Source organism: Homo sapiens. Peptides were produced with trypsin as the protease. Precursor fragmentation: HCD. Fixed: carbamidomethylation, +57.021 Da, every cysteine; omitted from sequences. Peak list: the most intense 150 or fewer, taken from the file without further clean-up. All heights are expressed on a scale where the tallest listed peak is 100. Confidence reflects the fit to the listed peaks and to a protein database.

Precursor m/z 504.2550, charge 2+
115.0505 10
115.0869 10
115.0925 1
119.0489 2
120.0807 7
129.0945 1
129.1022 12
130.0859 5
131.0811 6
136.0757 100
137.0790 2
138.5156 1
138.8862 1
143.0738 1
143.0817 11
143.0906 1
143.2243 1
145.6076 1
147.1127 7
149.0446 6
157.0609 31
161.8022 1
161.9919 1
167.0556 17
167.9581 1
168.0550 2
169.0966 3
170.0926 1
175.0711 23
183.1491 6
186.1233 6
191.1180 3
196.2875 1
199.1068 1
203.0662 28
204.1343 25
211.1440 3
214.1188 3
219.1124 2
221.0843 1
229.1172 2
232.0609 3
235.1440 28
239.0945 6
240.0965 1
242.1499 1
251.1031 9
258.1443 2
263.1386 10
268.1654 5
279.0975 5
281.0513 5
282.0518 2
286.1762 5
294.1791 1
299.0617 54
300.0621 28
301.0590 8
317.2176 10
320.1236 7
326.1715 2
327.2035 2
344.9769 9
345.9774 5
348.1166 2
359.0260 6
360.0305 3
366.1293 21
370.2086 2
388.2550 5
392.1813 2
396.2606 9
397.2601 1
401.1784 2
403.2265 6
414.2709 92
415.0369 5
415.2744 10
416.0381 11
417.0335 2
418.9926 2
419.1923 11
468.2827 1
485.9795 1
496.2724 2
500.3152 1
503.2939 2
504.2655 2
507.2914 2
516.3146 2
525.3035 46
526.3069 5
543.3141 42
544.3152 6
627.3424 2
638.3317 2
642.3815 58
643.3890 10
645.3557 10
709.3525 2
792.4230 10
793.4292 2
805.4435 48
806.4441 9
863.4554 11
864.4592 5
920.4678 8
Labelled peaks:
y1-H2O: 129.1022
y1-NH3: 130.0859
immonium Y: 136.0757
immonium Y 13C: 137.0790
y1: 147.1127
a2: 175.0711
PL-CO internal: 183.1491
y2-H2O: 186.1233
b2: 203.0662
y2: 204.1343
PL internal: 211.1440
VQ[+0.9840] internal: 229.1172
YV-CO internal: 235.1440
DY-CO internal: 251.1031
YV internal: 263.1386
PLG internal: 268.1654
DY internal: 279.0975
y3: 317.2176
VQ[+0.9840]P internal: 326.1715
b3-H2O: 348.1166
b3: 366.1293
YVQ[+0.9840] internal: 392.1813
y4-H2O: 396.2606
y4-H2O 13C: 397.2601
y7(2+): 403.2265
y4: 414.2709
y4 13C: 415.2744
y5: 543.3141
y5 13C: 544.3152
y6: 642.3815
y6 13C: 643.3890
y7: 805.4435
y7 13C: 806.4441
y8: 920.4678
Ranking:
1. SDYVQ[+0.9840]PLGK (prob. 99%)
Elemental formula: C45H70N10O16 | Intensity explained: 59% | Bonds covered: 8 of 8 | From protein: LanC-like protein 3 (LANCL3, Q6ZV70) | Residues: 141-149 | Species: Homo sapiens | Observed mass: 1006.495 Da | Order not fixed by the main ion series: none